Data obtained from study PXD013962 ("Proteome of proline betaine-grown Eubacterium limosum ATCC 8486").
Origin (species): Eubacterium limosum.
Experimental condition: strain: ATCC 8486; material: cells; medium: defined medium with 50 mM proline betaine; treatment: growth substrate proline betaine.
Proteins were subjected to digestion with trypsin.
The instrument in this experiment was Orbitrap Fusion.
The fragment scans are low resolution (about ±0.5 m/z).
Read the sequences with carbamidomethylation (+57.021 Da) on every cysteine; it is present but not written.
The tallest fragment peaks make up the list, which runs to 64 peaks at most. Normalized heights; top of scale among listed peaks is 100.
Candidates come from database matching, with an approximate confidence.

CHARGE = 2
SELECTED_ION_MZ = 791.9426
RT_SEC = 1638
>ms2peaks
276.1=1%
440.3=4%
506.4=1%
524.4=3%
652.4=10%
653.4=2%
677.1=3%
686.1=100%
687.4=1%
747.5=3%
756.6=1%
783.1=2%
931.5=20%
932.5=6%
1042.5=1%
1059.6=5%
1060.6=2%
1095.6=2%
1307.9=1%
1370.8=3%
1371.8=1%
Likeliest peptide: IVPTLQPGSVVTDTR
P(correct): 0.90
Alternatives: none in contention
Modifications: none
Chemical formula: C69H119N19O23
Calculated mass: 1581.8726 Da
Mass error: -1.2 ppm
Share of listed intensity explained: 93%
Cleavages seen: 4 of 14
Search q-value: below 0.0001
Precursor neutral mass: 1581.871 Da
Stretches of unproven order: I1-V2, P3-L5, P7-D13, T14-R15
Interpreted peaks:
276.1 → y2
506.4 → b5-H2O
524.4 → b5
652.4 → b6
653.4 → b6 isotope
677.1 → y13-H2O++
686.1 → y13++
783.1 → precursor-H2O++
931.5 → y9
932.5 → y9 isotope
1042.5 → y10-NH3
1059.6 → y10
1060.6 → y10 isotope
1370.8 → y13
1371.8 → y13 isotope